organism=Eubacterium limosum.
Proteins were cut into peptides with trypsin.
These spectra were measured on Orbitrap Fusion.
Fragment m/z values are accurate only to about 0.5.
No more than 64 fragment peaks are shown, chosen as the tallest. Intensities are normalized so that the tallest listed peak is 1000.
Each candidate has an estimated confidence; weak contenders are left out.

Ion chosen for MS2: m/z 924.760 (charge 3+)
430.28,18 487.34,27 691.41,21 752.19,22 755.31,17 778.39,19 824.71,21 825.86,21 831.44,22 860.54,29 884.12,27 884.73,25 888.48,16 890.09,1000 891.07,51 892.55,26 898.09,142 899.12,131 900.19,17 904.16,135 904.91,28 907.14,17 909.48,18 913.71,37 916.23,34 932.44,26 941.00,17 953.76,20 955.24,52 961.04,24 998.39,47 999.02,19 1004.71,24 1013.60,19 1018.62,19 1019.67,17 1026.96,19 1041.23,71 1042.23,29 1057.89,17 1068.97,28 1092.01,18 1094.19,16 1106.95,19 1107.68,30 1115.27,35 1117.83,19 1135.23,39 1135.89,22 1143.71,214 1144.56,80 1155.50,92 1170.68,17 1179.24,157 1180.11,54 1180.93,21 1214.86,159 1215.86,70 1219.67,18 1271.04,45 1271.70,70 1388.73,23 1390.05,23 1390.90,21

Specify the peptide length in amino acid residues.
It contains 25 residues.

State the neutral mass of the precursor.
2771.258 Da = 3 × (m/z − 1.00728).

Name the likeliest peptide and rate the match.
AC(+57.02)IAAGFSSIM(+15.99)FDGSHLPFDENIEK, probability 0.99

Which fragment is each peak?
y14^2 824.71 | y15^2 898.09 | y19^2 1115.27 | y20^2 1143.71 | y21^2 1179.24 | y22^2 1214.86 | y23^2 1271.04 | b5 487.34 | b7 691.41

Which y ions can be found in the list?
y14, y15, y19, y20, y21, y22 and y23.

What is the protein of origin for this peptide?
Fructose-bisphosphate aldolase (fba_1, A0A6N3F9U1), residues 93 to 117 (not unique: other genes encoding it, 1).

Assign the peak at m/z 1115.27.
The identity of the m/z 1115.27 peak is y19^2: the last 19 residues (FSSIMFDGSHLPFDENIEK), charge 2+.

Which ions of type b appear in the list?
b5 and b7.